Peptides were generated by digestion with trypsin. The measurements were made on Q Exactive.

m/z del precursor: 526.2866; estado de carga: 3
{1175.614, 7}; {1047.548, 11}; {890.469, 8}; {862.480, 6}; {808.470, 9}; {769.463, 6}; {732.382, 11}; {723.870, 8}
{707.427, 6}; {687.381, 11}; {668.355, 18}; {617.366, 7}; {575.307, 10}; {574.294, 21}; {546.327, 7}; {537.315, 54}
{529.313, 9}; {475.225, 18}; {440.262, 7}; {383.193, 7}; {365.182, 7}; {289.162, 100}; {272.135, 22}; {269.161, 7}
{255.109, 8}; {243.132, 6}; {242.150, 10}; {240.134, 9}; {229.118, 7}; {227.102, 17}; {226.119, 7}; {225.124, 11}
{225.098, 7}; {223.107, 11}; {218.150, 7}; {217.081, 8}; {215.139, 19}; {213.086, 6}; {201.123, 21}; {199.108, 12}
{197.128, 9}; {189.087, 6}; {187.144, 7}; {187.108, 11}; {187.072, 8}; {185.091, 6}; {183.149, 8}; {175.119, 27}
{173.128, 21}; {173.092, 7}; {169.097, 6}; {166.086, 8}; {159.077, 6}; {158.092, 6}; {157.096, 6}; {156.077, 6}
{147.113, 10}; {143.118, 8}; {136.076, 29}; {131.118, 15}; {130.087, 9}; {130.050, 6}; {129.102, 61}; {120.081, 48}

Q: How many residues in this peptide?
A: Its length is 13 residues.

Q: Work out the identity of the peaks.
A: {"175.12": "y1 +R", "289.16": "y2 +N", "475.23": "y4 +AD", "574.29": "y5 +V", "687.38": "y6 +L", "529.31": "y9++ +RTL", "668.36": "y11++ +YD", "732.38": "y12++ +Q", "242.15": "b2 +IQ", "890.47": "b7", "158.09": "y1-NH3", "272.14": "y2-NH3", "723.87": "y12-NH3++", "225.12": "b2-NH3", "862.48": "a7", "136.08": "Y immonium"}

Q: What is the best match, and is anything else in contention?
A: IQYDRTLLVADNR
Estimated confidence: confident

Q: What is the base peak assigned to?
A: The peak at m/z 289.162 is assigned to y2, which represents the last 2 residues (NR), charge 1+.

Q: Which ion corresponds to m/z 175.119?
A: At m/z 175.119 the ion is y1, which denotes the last residue (R), charge 1+.